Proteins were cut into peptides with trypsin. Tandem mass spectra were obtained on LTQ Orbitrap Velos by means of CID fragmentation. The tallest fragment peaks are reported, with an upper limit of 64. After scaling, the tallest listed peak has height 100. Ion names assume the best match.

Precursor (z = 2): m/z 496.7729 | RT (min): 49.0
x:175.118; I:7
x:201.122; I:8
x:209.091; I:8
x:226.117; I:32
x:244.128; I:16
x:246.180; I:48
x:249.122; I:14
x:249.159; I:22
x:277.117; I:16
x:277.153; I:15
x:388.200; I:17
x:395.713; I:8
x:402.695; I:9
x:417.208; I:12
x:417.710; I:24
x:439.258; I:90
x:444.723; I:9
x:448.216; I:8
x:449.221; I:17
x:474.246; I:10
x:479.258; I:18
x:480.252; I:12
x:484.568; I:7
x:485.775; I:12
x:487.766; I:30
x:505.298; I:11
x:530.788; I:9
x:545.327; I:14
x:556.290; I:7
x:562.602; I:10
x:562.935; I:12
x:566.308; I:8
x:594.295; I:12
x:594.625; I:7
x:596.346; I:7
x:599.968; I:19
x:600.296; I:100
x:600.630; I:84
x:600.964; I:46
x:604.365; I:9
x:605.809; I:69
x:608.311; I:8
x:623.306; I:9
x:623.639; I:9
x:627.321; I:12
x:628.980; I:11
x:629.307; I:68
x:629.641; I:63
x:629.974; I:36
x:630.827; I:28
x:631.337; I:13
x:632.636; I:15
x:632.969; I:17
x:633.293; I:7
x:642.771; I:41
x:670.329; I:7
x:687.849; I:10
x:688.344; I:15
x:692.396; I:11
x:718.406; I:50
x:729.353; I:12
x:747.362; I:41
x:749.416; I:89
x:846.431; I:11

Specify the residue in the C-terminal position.
Lysine, i.e. K.

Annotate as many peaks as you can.
  226.117 b2-H2O
  244.128 b2
  246.180 y2
  439.258 y8^2
  448.216 b4
  487.766 prec-H2O^2
  545.327 y5
  692.396 y6
  729.353 b7-H2O
  747.362 b7
  749.416 y7
  846.431 b8

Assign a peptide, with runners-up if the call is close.
- DKGFGLEVK (prob. 99%)

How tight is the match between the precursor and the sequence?
The calculated value is m/z 496.7742, and the resulting error is -2.6 ppm.

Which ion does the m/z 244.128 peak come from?
The ion observed at m/z 244.128 is b2. It represents the first 2 residues (DK), charge 1+.

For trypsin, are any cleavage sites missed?
After K2; 1 in total.